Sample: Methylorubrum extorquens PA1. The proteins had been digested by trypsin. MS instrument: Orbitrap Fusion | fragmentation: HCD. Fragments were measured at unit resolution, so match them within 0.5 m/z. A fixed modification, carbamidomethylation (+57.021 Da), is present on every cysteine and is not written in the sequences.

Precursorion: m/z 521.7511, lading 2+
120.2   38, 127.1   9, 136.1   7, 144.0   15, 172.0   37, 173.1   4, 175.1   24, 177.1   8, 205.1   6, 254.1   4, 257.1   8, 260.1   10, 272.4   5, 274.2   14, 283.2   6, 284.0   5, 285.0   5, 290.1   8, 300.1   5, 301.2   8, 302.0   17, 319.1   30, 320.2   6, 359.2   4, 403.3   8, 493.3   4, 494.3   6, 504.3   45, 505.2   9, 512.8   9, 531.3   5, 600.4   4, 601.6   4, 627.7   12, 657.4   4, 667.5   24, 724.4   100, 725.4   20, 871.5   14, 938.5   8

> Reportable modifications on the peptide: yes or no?
Nope.

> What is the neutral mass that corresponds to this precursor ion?
That works out to 1041.488 Da: (m/z − 1.00728) × 2.

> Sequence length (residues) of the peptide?
9 residues long.

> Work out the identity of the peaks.
- y1 +R, 175.1
- y2 +D, 290.1
- y3 +L, 403.3
- y4 +T, 504.3
- y5 +Y, 667.5
- y6 +G, 724.4
- y7 +F, 871.5
- b2 +NG, 172.0
- b3 +F, 319.1
- b3-H2O, 301.2
- b3-NH3, 302.0
- b4-NH3, 359.2
- a2, 144.0
- precursor-H2O(2+), 512.8
- Imm-F, 120.2
- Imm-Y, 136.1
- y4+i, 505.2
- y6+i, 725.4

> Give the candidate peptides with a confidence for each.
NGFGYTLDR
Match probability: 99%